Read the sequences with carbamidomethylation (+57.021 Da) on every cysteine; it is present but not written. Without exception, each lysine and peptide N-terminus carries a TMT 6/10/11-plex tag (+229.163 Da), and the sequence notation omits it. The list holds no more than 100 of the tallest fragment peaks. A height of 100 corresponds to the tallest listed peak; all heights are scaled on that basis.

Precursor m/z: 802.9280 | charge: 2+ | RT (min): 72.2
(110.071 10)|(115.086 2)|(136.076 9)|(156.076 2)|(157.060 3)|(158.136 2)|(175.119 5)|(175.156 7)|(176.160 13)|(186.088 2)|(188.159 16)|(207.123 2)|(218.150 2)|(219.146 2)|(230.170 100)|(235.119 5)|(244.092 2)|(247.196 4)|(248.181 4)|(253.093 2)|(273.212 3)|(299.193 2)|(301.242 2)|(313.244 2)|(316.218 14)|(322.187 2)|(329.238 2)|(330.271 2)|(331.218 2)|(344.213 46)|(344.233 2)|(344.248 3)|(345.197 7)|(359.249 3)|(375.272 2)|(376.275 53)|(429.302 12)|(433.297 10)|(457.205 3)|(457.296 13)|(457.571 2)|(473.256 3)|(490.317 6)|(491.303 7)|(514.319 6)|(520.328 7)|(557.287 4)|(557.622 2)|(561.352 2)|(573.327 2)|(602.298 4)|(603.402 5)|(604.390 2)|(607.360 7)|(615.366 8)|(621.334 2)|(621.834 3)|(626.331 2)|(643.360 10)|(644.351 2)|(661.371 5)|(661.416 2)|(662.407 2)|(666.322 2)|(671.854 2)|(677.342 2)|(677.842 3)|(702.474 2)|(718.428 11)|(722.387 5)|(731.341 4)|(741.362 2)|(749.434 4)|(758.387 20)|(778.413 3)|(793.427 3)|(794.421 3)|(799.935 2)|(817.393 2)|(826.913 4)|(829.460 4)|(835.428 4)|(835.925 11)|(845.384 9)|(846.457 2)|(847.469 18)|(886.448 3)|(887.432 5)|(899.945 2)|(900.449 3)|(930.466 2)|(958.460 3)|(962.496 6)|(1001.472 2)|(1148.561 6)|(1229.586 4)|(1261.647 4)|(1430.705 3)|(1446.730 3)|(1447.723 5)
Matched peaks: y_1 (376.275), y_2 (491.303), y_3 (604.390), y_5 (718.428), y_6 (847.469), y_7 (962.496), y_9 (1148.561), y_10 (1261.647), b_1 (344.213), b_2 (457.296), b_3 (514.319), b_4 (643.360), b_5 (758.387), b_6 (887.432), b_8 (1001.472), b_10 (1229.586), y_1-NH3 (359.249), y_6-H2O (829.460), b_4-NH3 (626.331), b_5-NH3 (741.362), a_1 (316.218), a_2 (429.302), a_4 (615.366), precursor-NH3++ (794.421), internal EGG (244.092), tag ion (230.170)
Assignment: NIGEN[Deamidated]EGGIDK, 99%
Mods: deamidation on N5
Theoretical neutral mass: 1603.8459 Da
Mass error: -2.8 ppm
Cleavages seen: 9 of 10
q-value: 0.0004
Source protein: 1,4-alpha-glucan-branching enzyme (GBE1, Q04446)
Taxon: Homo sapiens
Precursor neutral mass: 1603.841 Da
Residues whose order the peaks leave open: none

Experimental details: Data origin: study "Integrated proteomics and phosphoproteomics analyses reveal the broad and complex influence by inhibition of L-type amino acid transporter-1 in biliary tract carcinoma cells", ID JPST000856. The sample comes from Homo sapiens. Conditions of this sample: strain: KKU-213; material: biliary tract cancer cells; extract: whole proteome. Digestion enzyme: trypsin. For these measurements the instrument was Q Exactive.